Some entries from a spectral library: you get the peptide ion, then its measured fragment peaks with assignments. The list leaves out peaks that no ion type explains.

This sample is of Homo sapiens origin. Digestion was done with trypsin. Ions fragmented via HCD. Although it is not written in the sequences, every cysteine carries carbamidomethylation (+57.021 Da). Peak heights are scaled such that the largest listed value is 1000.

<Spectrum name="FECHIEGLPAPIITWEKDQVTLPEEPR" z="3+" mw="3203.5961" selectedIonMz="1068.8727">
<mzs>110.0714 120.0808 159.0913 175.1185 251.1500 272.1710 298.0968 401.2140 437.1480 546.2132 574.2066 626.2967 627.3080 656.3456 659.2959 682.8354 687.2897 740.3939 816.3299 841.4394 864.4330 864.9335 873.3503 923.4902 940.5055 976.8382 986.4377 1026.0411 1063.2008 1110.0884 1133.0474 1154.5276 1183.5919 1195.1378 1251.1580 1259.6599 1260.1584 1311.6921 1316.2020 1364.6578 1440.7336 1477.7406 1626.8049 1727.8518</mzs>
<intensities>127 140 125 146 72 606 75 117 94 133 368 80 1000 158 199 75 353 219 355 453 71 81 115 88 107 124 692 210 92 585 113 257 303 228 102 292 491 111 143 71 125 106 79 74</intensities>
<annotation>"immonium H" "immonium F" "immonium W" "y1" "internal HI" "y2" "internal CH" "y3" "b3" "a4" "b4" "b11^2+" "y5" "y11^2+" "a5" "b12^2+" "b5" "y6" "b6" "y7" "y14^2+" "y14^2+ M+1" "b7" "y8-NH3" "y8" "y25^3+" "b8" "y17^2+" "precursor-NH3^3+" "y19^2+" "b19^2+" "b10" "y10" "y21^2+" "y22-NH3^2+" "y22^2+" "y22^2+ M+1" "y11" "y23^2+" "b12" "y12" "b13" "y13" "y14"</annotation>
</Spectrum>
Certainty: very high